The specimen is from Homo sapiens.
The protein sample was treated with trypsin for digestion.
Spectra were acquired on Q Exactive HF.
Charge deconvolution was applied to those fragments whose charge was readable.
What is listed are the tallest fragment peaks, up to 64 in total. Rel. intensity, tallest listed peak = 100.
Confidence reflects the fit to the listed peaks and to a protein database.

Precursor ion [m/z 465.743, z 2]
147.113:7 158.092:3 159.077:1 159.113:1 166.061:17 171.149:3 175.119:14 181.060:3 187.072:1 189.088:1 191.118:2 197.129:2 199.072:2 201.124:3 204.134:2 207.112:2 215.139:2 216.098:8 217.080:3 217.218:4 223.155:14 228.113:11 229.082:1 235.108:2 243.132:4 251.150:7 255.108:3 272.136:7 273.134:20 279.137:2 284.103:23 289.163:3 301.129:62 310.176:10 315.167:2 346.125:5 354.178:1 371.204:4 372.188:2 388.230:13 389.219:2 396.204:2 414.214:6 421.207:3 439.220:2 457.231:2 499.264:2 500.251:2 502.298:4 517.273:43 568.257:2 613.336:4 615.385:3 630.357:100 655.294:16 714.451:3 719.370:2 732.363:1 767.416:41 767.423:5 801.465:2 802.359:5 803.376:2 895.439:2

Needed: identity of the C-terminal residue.
That is arginine (R).

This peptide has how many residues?
It has 7 residues.

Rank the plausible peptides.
{"YHIEVNR": "firm, 99%"}

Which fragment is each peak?
y1-NH3 (158.092); y1 (175.119); internal IE-CO (215.139); internal HI-CO (223.155); internal IE (243.132); internal HI (251.150); a2 (273.134); y2 (289.163); b2 (301.129); y3-NH3 (371.204); y3 (388.230); b3-H2O (396.204); b3 (414.214); precursor-NH3++ (457.231); y4-H2O (499.264); y4-NH3 (500.251); y4 (517.273); y5-NH3 (613.336); y5 (630.357); y6 (767.416)

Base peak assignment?
The peak at m/z 630.357 comes from y5, that is, the last 5 residues (IEVNR), charge 1+.

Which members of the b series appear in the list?
b2 and b3.

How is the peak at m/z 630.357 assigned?
The peak at m/z 630.357 is the ion y5, which here means the last 5 residues (IEVNR), charge 1+.

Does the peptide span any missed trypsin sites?
Zero missed sites.